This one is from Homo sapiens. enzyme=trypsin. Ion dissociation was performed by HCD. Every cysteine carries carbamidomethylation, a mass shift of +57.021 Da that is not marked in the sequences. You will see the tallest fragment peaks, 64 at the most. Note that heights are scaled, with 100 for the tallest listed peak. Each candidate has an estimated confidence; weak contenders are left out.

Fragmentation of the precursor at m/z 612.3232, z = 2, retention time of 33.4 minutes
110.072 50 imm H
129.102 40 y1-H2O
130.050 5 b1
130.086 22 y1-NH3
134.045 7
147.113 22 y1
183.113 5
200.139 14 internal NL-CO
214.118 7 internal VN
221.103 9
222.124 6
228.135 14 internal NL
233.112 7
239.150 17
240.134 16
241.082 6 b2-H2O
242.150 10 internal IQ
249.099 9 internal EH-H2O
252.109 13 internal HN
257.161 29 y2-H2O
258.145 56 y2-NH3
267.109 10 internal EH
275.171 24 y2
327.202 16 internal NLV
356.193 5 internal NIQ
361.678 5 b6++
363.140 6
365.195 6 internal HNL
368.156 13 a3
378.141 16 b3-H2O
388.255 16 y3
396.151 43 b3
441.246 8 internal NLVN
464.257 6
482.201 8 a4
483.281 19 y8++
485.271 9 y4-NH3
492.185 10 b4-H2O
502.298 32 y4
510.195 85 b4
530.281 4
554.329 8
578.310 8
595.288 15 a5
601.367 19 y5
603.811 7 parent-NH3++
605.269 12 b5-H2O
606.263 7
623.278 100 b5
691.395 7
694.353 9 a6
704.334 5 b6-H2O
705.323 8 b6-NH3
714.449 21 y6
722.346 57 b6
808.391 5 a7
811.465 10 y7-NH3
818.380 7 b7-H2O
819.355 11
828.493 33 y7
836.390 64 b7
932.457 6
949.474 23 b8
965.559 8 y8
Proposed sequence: [+42.0106]-SEHNLVNIQK
Match probability: 99%
Chemical formula: C52H86N16O18 | Calculated mass: 1222.6306 Da | Organism: Homo sapiens | Observed mass: 1222.632 Da | Order not shown by the fragments: none